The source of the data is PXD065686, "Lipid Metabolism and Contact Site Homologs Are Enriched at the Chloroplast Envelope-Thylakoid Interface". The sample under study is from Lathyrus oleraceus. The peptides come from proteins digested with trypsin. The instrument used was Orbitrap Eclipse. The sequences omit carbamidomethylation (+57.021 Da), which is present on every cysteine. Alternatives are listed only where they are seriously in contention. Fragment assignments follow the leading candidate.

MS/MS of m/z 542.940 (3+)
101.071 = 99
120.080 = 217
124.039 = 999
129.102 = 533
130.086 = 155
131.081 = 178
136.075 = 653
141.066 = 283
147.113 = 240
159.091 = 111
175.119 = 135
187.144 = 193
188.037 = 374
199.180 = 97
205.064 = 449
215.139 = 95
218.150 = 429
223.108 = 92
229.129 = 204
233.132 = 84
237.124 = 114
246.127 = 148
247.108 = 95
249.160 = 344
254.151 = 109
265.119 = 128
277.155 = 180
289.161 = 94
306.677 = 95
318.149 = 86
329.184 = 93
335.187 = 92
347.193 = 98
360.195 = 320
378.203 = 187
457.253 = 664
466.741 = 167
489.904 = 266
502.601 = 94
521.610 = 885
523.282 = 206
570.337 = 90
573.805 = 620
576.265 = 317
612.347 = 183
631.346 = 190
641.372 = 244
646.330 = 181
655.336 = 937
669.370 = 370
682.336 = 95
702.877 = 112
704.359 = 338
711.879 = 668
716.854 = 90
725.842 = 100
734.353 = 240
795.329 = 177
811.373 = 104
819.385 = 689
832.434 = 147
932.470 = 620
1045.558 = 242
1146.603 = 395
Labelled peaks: 129.102 [y1-H2O] | 130.086 [y1-NH3] | 136.075 [imm(Y)] | 141.066 [b2-CH4SO] | 147.113 [y1] | 187.144 [int. TL-CO] | 205.064 [b2] | 215.139 [int. TL] | 218.150 [y2] | 237.124 [int. YT-CO] | 247.108 [int. YT-H2O] | 249.160 [int. IY-CO] | 254.151 [b3-CH4SO] | 265.119 [int. YT] | 277.155 [int. IY] | 318.149 [b3] | 329.184 [y3-H2O] | 347.193 [y3] | 360.195 [int. IYT-H2O] | 378.203 [int. IYT] | 466.741 [y8 2+] | 521.610 [p-CH4SO 3+] | 523.282 [y9 2+] | 573.805 [y10 2+] | 576.265 [y5] | 631.346 [b6-CH4SO] | 646.330 [y11-H2O 2+] | 655.336 [y11 2+] | 702.877 [y12-H2O 2+] | 704.359 [y6] | 711.879 [y12 2+] | 819.385 [y7] | 932.470 [y8] | 1045.558 [y9] | 1146.603 [y10]
Candidate: GM(ox)IYTLLDKNDEAK (99%)
Elemental formula: C70H115N17O25S; Calculated monoisotopic mass: 1625.7971 Da; Share of listed intensity explained: 66%; Cleavages seen: 11 of 13; Observed mass: 1625.798 Da